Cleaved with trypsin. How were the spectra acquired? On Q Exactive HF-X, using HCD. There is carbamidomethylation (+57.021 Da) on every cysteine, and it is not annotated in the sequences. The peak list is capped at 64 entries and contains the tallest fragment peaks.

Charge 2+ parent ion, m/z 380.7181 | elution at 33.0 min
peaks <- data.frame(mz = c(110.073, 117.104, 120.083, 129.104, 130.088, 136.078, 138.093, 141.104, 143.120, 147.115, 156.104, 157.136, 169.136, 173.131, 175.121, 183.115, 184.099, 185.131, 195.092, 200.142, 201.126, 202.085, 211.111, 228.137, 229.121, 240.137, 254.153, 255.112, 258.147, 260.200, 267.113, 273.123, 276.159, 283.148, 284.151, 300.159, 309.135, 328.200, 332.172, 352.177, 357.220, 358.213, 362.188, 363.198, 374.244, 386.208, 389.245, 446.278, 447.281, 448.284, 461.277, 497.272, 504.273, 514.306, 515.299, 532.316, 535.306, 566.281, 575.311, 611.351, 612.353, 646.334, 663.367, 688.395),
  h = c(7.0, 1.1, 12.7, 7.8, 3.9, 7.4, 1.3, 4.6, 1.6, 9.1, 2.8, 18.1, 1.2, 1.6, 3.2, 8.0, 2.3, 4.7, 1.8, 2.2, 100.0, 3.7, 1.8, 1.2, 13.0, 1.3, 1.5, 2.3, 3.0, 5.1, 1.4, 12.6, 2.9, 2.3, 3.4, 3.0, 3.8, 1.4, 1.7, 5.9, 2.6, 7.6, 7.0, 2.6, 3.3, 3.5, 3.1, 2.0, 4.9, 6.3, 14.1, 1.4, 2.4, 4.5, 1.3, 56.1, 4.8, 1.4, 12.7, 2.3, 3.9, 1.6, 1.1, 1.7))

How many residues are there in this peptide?
7 residues long.

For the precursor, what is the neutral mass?
Multiplying (m/z − 1.00728) by 2 gives a neutral mass of 759.422 Da.

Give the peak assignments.
y1 +K at 147.115, y2 +I at 260.200, y3 +N at 374.244, y4 +S at 461.277, y5 +A at 532.316, b2 +DL at 229.121, b3 +A at 300.159, y1-H2O at 129.104, y1-NH3 at 130.088, y3-NH3 at 357.220, y5-H2O at 514.306, y5-NH3^2 at 258.147, b2-H2O at 211.111, a2 at 201.126, int(LA-CO) at 157.136, int(LA) at 185.131, int(NI-CO) at 200.142, int(SN) at 202.085, int(NI) at 228.137, int(ASN-H2O) at 255.112, int(ASN) at 273.123, int(LASN) at 386.208

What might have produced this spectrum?
1) DLASNIK (very strong)

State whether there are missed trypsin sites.
Zero.

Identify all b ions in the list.
b2 and b3.